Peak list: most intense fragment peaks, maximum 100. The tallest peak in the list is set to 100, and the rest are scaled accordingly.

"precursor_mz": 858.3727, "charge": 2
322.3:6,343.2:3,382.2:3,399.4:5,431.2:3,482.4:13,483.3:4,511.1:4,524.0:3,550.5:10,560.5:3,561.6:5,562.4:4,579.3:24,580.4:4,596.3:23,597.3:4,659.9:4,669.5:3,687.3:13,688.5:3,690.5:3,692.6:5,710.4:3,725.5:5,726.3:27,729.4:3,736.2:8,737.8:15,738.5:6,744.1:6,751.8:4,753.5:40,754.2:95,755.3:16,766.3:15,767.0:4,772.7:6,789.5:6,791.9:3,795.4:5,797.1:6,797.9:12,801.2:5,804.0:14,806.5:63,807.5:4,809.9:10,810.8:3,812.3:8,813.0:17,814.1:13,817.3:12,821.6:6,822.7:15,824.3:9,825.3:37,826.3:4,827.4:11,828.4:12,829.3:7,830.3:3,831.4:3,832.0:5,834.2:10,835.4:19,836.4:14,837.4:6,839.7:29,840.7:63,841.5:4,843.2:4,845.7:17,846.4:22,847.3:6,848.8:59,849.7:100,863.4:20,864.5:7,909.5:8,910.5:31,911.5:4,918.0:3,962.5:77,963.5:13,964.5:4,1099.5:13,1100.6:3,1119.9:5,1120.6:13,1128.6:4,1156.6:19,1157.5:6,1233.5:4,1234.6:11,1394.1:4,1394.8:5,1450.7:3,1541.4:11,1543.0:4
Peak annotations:
322.3 → y2 +FR
596.3 → y4 +NC(cam)
806.5 → y6 +PI
863.4 → y7 +G
962.5 → y8 +V
1099.5 → y9 +H
550.5 → y9(2+)
1156.6 → y10 +G
687.3 → y12(2+) +GC(cam)
766.3 → y14(2+) +GT
809.9 → y15(2+) +S
343.2 → b4
754.2 → b8
910.5 → b10 +VG
1120.6 → b12 +PI
1234.6 → b13 +N
846.4 → y7-NH3
382.2 → b5-H2O
736.2 → b8-H2O
835.4 → b9-H2O
726.3 → a8
825.3 → a9
579.3 → y4-NH3 or y10(2+)
849.7 → prec-H2O(2+)
597.3 → y4 isotope
755.3 → b8 isotope
807.5 → y6 isotope
847.3 → y7-NH3 isotope
864.5 → y7 isotope
911.5 → b10 isotope
963.5 → y8 isotope
1100.6 → y9 isotope
1157.5 → y10 isotope
Putative peptide: N(-nh3)SGTGC(cam)GHVGPINC(cam)FR
Conf.: 0.90
Calculated monoisotopic mass: 1714.7304 Da | Precursor error: +0.3 ppm | Precursor neutral mass: 1714.731 Da | Residues the ladder does not order: G3-T4, G5-C6, P11-I12, F15-R16

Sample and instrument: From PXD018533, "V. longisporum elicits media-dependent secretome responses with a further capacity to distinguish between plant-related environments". The sample derives from Verticillium longisporum. The proteins had been digested by trypsin. Spectra were recorded on LTQ Orbitrap Velos using CID fragmentation. Low-resolution MS/MS; allow 0.5 m/z on fragment masses.